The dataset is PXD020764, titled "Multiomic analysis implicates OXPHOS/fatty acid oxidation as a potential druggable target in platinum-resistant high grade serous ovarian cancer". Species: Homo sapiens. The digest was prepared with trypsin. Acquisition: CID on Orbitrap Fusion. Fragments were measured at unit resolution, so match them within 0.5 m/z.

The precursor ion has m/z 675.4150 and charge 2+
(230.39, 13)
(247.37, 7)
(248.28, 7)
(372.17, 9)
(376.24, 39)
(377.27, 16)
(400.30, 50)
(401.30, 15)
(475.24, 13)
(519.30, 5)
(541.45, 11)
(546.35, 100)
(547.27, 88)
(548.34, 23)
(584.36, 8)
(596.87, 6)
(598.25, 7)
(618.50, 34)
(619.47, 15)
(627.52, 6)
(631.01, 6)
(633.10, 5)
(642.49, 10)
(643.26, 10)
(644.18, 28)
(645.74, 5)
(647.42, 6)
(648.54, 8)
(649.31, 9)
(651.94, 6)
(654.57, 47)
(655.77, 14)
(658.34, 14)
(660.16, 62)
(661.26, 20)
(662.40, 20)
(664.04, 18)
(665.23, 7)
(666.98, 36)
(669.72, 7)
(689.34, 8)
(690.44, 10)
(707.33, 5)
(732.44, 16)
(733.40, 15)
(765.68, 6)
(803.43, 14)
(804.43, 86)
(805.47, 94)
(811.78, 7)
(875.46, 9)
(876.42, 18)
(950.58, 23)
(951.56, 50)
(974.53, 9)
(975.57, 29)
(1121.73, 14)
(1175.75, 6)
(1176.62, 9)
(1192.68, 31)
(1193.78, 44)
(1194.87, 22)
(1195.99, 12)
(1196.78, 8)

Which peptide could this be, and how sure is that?
1. (+229.16)-K(+42.01)FAADAVK(+229.16) 0.99

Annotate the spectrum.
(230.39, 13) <unknown>
(247.37, 7) <unknown>
(248.28, 7) <unknown>
(372.17, 9) <a1>
(376.24, 39) <y1>
(377.27, 16) <unknown>
(400.30, 50) <b1>
(401.30, 15) <b1 M+1>
(475.24, 13) <y2>
(519.30, 5) <a2>
(541.45, 11) <unknown>
(546.35, 100) <y3>
(547.27, 88) <unknown>
(548.34, 23) <unknown>
(584.36, 8) <unknown>
(596.87, 6) <unknown>
(598.25, 7) <unknown>
(618.50, 34) <b3>
(619.47, 15) <b3 M+1>
(627.52, 6) <unknown>
(631.01, 6) <unknown>
(633.10, 5) <unknown>
(642.49, 10) <unknown>
(643.26, 10) <unknown>
(644.18, 28) <unknown>
(645.74, 5) <unknown>
(647.42, 6) <unknown>
(648.54, 8) <unknown>
(649.31, 9) <unknown>
(651.94, 6) <unknown>
(654.57, 47) <unknown>
(655.77, 14) <unknown>
(658.34, 14) <unknown>
(660.16, 62) <unknown>
(661.26, 20) <unknown>
(662.40, 20) <unknown>
(664.04, 18) <unknown>
(665.23, 7) <unknown>
(666.98, 36) <unknown>
(669.72, 7) <unknown>
(689.34, 8) <b4>
(690.44, 10) <unknown>
(707.33, 5) <unknown>
(732.44, 16) <y5>
(733.40, 15) <unknown>
(765.68, 6) <unknown>
(803.43, 14) <y6>
(804.43, 86) <b5>
(805.47, 94) <unknown>
(811.78, 7) <unknown>
(875.46, 9) <b6>
(876.42, 18) <unknown>
(950.58, 23) <y7>
(951.56, 50) <unknown>
(974.53, 9) <b7>
(975.57, 29) <unknown>
(1121.73, 14) <unknown>
(1175.75, 6) <unknown>
(1176.62, 9) <unknown>
(1192.68, 31) <unknown>
(1193.78, 44) <unknown>
(1194.87, 22) <unknown>
(1195.99, 12) <unknown>
(1196.78, 8) <unknown>

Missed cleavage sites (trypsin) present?
No.

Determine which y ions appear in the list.
y1, y2, y3, y5, y6 and y7.